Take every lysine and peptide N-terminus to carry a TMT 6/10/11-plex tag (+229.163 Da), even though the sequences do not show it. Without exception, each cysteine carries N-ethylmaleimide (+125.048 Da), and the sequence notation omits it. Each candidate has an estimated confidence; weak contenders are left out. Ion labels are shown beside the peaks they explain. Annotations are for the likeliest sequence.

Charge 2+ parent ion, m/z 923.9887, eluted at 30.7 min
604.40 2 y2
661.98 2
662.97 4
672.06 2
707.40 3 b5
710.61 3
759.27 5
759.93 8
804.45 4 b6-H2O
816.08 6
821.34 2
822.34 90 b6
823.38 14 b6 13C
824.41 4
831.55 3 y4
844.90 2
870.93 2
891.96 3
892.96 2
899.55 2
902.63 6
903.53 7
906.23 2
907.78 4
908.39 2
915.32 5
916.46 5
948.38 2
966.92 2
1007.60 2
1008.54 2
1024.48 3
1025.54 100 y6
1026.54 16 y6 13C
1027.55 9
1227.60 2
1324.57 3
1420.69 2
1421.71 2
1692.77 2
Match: STTTSDPPNICK, 90%
Modified residues: only the fixed ones
Molecular formula: C73[13C]8H133N17[15N]2O27S
Precursor error: +4.3 ppm
Bond coverage: 4 of 11
Species: Mus musculus
Observed mass: 1845.963 Da

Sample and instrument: The sample derives from Mus musculus. Digestion enzyme: trypsin. The peptide ions were fragmented by CID; the mass spectrometer was LTQ Orbitrap Velos. Fragment masses are of low resolution, good to about 0.5 m/z.